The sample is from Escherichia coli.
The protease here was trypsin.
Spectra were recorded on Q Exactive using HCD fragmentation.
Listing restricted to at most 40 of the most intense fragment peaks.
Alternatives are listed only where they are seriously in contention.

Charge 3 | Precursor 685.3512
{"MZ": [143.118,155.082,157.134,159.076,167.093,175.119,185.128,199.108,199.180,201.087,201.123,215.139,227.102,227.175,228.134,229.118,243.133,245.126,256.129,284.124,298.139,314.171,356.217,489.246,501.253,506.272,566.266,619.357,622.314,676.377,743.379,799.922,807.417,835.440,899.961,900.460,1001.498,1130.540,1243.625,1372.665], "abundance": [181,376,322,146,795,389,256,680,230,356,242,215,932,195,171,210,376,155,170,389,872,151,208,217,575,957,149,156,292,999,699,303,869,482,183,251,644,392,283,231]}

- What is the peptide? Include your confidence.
  * TGPEAILELEH(cam)MGLPFSR (prob. 90%)

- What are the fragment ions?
  y6+ (676.377); y4+ (506.272); internal PE (227.102); internal PEA (298.139); y7+ (807.417); y12++ (743.379); internal PE-CO (199.108); y8+ (1001.498); y8++ (501.253); y14++ (835.440); y9+ (1130.540); internal GPE (284.124); y1+ (175.119); internal GP (155.082); internal LE (243.133); internal EA (201.087); internal AI-CO (157.134); y13++ (799.922); y10++ (622.314); y10+ (1243.625); internal AI (185.128); y15++ isotope (900.460); y11+ (1372.665); internal IL-CO (199.180); y4-NH3+ (489.246); internal LE-CO (215.139); internal ILE (356.217); internal IL (227.175); y15++ (899.961); a3+ (228.134); b3+ (256.129); y5+ (619.357); y2-NH3+ (245.126); internal EAI (314.171); b2+ (159.076)